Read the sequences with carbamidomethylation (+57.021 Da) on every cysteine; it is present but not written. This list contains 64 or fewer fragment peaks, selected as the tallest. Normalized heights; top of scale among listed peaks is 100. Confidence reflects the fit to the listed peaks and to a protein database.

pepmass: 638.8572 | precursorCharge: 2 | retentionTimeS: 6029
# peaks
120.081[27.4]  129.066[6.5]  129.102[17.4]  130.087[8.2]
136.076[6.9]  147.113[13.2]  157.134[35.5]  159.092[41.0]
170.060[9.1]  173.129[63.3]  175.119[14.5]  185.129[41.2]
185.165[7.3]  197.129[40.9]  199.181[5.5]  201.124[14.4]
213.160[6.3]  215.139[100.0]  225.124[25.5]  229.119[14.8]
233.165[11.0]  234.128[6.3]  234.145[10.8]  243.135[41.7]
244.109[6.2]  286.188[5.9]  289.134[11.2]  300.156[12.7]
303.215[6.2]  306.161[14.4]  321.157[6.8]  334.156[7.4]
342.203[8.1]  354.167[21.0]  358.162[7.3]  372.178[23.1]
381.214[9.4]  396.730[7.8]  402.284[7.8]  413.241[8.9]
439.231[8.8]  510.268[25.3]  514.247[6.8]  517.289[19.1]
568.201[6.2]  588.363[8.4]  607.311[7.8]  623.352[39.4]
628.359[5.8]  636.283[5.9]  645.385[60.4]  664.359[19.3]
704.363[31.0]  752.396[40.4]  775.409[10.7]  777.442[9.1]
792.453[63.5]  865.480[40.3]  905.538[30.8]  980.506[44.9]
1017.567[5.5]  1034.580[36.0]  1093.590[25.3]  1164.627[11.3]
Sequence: EIELFGWVRK
How sure: very strong
Molecular formula: C61H93N15O15; Monoisotopic mass: 1275.6976 Da; Precursor error: +1.8 ppm; Cleavages seen: 8 of 9; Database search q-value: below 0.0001; From protein: Asparagine--tRNA ligase (asnS, Q8RH70); Position in protein: 18-27; Taxon: Fusobacterium nucleatum; Order taken from the database: E1-I2
Annotated peaks: 120.081 = F immonium; 129.102 = y_1-H2O; 130.087 = y_1-NH3; 147.113 = y_1; 159.092 = W immonium; 215.139 = a_2; 225.124 = b_2-H2O; 243.135 = b_2; 244.109 = internal GW; 286.188 = y_2-NH3; 303.215 = y_2; 354.167 = b_3-H2O; 372.178 = b_3; 396.730 = y_6^2; 402.284 = y_3; 588.363 = y_4; 628.359 = y_5-NH3; 645.385 = y_5; 792.453 = y_6; 905.538 = y_7; 1034.580 = y_8
Probably mixed in: LALDLEIATYR (2+), giving 175.119 = y_1; 185.129 = b_2; 413.241 = b_4; 439.231 = y_3; 510.268 = y_4; 623.352 = y_5; 752.396 = y_6; 865.480 = y_7; 980.506 = y_8; 1093.590 = y_9; 1164.627 = y_10

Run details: The material is from Fusobacterium nucleatum subsp. nucleatum ATCC 23726. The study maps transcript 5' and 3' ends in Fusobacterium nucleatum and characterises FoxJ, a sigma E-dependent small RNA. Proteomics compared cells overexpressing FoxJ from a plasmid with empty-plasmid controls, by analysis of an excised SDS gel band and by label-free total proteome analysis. Experimental condition: strain: ATCC 23726; material: cells; genome: NZ_CP028109.1. Peptides were produced with trypsin as the protease. Note that the data were acquired on Orbitrap Fusion with HCD fragmentation.